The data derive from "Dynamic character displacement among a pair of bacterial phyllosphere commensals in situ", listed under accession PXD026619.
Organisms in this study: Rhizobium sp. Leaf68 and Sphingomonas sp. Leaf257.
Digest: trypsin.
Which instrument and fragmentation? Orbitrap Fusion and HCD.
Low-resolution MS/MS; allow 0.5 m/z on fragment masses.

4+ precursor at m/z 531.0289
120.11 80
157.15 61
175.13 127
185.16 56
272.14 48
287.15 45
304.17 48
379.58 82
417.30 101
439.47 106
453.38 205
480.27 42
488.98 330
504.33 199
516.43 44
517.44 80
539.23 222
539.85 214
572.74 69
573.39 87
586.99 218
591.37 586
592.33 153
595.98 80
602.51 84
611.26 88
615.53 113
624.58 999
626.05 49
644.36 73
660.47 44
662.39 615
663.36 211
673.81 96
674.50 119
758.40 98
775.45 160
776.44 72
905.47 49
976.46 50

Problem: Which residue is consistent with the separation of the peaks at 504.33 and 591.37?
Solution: That is a gap of 87.04, so it matches serine (S) (residue mass 87.03).

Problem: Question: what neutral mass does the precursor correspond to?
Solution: Mass (neutral) 2120.086 Da, computed as (m/z − 1.00728) × 4.

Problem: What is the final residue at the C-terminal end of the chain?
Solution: Arginine, i.e. R.

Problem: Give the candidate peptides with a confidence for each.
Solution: DRHAMFFATLGVIASSIER (0.99)

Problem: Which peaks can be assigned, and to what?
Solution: 175.13 = y1 +R; 304.17 = y2 +E; 417.30 = y3 +I; 504.33 = y4 +S; 591.37 = y5 +S; 662.39 = y6 +A; 775.45 = y7 +I; 272.14 = b2 +DR; 480.27 = b4 +HA; 611.26 = b5 +M; 758.40 = b6 +F; 905.47 = b7 +F; 453.38 = b7++; 976.46 = b8 +A; 488.98 = b8++; 539.23 = b9++ +T; 595.98 = b10++ +L; 624.58 = b11++ +G; 157.15 = y1-H2O; 287.15 = y2-NH3; 644.36 = y6-H2O; 586.99 = b10-H2O++; 615.53 = b11-H2O++; 573.39 = y11++ or y5-H2O; 120.11 = imm(F); 592.33 = y5 iso1; 663.36 = y6 iso1; 776.44 = y7 iso1

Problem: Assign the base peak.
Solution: Ion: b11++. m/z: 624.58. Corresponds to the first 11 residues (DRHAMFFATLG), charge 2+.

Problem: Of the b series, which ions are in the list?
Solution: b2, b4, b5, b6, b7, b8, b9, b10 and b11.